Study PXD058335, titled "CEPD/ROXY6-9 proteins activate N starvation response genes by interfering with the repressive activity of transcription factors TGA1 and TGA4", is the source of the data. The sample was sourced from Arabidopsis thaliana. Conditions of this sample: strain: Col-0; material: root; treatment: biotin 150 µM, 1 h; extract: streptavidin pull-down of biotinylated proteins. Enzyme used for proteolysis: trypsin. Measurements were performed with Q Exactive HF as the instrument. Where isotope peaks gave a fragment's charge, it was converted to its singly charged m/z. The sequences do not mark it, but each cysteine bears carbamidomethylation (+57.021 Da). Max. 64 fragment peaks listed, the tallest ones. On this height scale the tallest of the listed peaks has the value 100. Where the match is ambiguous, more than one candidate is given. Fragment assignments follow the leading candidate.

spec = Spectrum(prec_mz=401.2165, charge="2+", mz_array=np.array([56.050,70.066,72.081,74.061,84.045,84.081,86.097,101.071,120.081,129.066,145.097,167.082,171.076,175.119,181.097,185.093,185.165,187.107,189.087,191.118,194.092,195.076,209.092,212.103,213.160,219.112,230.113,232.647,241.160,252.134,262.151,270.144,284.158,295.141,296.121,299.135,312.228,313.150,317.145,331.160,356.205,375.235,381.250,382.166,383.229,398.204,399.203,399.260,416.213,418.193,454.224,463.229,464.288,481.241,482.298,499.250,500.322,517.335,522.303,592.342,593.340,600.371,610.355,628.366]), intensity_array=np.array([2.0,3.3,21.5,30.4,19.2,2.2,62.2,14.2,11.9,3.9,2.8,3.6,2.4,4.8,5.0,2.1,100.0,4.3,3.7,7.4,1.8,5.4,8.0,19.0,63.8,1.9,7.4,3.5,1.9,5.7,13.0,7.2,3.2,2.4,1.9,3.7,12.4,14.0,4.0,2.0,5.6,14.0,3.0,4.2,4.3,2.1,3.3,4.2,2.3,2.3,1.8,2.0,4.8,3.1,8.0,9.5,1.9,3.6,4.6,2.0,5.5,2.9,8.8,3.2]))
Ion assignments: y1 +R at 175.12; y2 +S at 262.15; y3 +I at 375.24; y4 +F at 522.30; y5 +A at 593.34; b2 +[-17.0265]-QP at 209.09; a1 at 84.05; a2 at 181.10; a3 at 252.13; imm(P) at 70.07; imm(L/I) at 86.10; imm(Q) at 101.07; imm(F) at 120.08
Match: [-17.0265]-QPAFISR [98%]
Chemical formula: C37H56N10O10 | Theoretical neutral mass: 800.4181 Da | Error: +0.4 ppm | Matched intensity: 29% | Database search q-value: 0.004 | Residues whose order the peaks leave open: Q1-P2